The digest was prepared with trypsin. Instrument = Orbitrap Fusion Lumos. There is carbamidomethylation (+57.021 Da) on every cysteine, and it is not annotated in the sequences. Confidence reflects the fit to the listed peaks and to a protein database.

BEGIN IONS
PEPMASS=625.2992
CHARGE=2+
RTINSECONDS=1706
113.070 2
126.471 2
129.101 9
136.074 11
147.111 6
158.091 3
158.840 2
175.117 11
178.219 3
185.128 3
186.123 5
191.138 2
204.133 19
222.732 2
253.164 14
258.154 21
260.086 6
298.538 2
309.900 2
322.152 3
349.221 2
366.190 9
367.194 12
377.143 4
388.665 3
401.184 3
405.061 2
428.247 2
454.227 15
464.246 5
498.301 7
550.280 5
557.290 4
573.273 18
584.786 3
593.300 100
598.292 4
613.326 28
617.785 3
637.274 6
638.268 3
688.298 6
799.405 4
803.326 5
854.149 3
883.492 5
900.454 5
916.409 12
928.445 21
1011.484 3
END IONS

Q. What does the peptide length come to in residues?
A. Residues: 9.

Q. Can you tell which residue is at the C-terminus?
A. The residue is arginine (R).

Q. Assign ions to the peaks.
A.
y1: 175.117
y2: 322.152
y4: 637.274
b4: 498.301
b5: 613.326
b6: 799.405
b7: 928.445
y1-NH3: 158.091
y2-CH4SO: 258.154
y4-CH4SO: 573.273
y5-CH4SO: 688.298
y6-CH4SO: 803.326
y7-CH4SO: 916.409
b2-NH3: 253.164
b8-CH4SO: 1011.484
a7: 900.454
prec-CH4SO++: 593.300

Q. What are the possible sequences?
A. IRIDDWEM[Oxidation]R
Probability correct: 99%

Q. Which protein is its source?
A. Enoyl-[acyl-carrier-protein] reductase [NADH] (fabV, A5FE91), residues 329 to 337.

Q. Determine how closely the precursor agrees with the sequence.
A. Using the theoretical m/z of 625.3033, one obtains an error of -6.6 ppm.